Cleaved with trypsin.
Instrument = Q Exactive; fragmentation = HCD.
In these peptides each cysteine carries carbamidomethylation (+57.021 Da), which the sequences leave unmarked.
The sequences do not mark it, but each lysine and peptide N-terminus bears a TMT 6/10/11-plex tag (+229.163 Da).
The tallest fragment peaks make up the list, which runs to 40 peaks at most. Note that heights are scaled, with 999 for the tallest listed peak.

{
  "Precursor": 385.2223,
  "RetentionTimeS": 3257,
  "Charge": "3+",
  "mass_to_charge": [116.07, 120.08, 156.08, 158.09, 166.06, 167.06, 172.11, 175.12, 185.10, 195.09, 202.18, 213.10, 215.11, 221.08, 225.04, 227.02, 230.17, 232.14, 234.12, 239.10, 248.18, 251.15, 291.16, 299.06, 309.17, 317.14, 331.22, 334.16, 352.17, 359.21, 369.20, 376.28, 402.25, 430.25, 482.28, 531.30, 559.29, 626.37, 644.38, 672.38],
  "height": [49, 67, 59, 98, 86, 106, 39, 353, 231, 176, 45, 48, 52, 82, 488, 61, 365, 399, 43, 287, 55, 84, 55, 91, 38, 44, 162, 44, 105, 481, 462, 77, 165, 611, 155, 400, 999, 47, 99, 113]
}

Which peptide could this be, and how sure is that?
EAELIHGR 99%

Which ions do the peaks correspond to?
175.12 = y1, 232.14 = y2, 369.20 = y3, 185.10 = y3^2, 482.28 = y4, 359.21 = b1, 430.25 = b2, 559.29 = b3, 672.38 = b4, 158.09 = y1-NH3, 215.11 = y2-NH3, 352.17 = y3-NH3, 331.22 = a1, 402.25 = a2, 531.30 = a3, 644.38 = a4, 195.09 = int HG, 251.15 = int IH, 230.17 = intact tag